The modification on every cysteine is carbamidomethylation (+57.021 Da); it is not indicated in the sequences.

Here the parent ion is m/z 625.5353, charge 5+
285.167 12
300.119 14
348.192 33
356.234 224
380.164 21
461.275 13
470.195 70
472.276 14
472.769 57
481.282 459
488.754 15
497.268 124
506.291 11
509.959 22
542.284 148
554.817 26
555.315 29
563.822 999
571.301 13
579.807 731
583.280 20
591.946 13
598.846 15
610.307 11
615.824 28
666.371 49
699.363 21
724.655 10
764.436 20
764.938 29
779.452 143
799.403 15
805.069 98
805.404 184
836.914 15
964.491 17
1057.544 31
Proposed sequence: ENRTDAEKAIRTLDSQVSVPSDPRGRLL [0.60]
Fragment ions:
285.167 12 unknown
300.119 14 unknown
348.192 33 unknown
356.234 224 y(6)++
380.164 21 unknown
461.275 13 unknown
470.195 70 unknown
472.276 14 unknown
472.769 57 unknown
481.282 459 unknown
488.754 15 unknown
497.268 124 unknown
506.291 11 unknown
509.959 22 unknown
542.284 148 unknown
554.817 26 unknown
555.315 29 unknown
563.822 999 unknown
571.301 13 unknown
579.807 731 unknown
583.280 20 unknown
591.946 13 unknown
598.846 15 y(11)++
610.307 11 b(16)+++
615.824 28 unknown
666.371 49 unknown
699.363 21 unknown
724.655 10 unknown
764.436 20 unknown
764.938 29 unknown
779.452 143 unknown
799.403 15 unknown
805.069 98 b(22)+++
805.404 184 b(22)+++ iso1
836.914 15 unknown
964.491 17 b(17)++
1057.544 31 b(19)++

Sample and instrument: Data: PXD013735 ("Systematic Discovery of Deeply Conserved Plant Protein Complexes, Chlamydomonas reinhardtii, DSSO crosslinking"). The sample material stems from Chlamydomonas reinhardtii. Conditions of this sample: run type: fraction series; strain: UTEX 90; material: whole-cell native extract; treatment: DSSO crosslinking (0.5 mM, 1 hour); extract: size exclusion chromatography fraction of native extract; fraction: SEC fraction 6. Digestion: chymotrypsin. The measurements used Orbitrap Fusion Lumos as the mass spectrometer and CID for fragmentation.